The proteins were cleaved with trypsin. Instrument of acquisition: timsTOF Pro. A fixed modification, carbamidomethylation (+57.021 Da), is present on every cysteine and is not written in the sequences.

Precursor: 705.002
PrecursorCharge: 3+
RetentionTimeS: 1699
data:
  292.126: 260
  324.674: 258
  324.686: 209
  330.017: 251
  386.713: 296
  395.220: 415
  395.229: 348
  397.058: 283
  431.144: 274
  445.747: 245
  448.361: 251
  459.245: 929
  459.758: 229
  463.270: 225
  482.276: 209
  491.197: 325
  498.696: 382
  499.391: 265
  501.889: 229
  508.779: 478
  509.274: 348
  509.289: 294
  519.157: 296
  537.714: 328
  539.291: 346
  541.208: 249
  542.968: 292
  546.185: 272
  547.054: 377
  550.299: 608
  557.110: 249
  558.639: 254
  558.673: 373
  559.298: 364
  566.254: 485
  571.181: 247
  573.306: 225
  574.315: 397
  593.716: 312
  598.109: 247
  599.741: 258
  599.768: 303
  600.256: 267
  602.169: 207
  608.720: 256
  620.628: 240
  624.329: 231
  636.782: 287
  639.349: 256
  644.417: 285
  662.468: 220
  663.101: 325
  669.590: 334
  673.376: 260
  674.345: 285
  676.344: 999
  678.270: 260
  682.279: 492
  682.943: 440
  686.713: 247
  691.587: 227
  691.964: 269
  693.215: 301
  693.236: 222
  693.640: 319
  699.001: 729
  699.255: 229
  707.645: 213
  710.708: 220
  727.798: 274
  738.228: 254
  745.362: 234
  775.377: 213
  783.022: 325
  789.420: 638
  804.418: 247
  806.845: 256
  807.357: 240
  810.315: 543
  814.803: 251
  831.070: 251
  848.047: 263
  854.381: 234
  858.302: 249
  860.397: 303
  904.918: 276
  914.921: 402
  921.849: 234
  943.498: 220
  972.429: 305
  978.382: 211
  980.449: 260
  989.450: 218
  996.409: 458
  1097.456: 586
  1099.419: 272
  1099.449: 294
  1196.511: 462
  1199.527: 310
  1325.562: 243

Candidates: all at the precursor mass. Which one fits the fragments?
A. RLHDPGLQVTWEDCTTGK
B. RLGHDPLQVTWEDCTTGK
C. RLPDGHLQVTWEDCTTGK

C - RLPDGHLQVTWEDCTTGK. How many b and y ions does each candidate match? 11 for A, 11 for B and 13 for C.

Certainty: almost certain, 99%
Fragment assignments:
b7-NH3++	386.713
b7++	395.220
b8++	459.245
b4+	482.276
y8++	498.696
b9++	508.779
b5+	539.291
b10-H2O++	550.299
b10++	559.298
y5+	566.254
b6+	676.344
precursor-H2O+++	699.001
b7+	789.420
y14-H2O++	807.357
y7+	810.315
b14++	854.381
b15++	904.918
y8-H2O+	978.382
y8+	996.409
y9+	1097.456
y10+	1196.511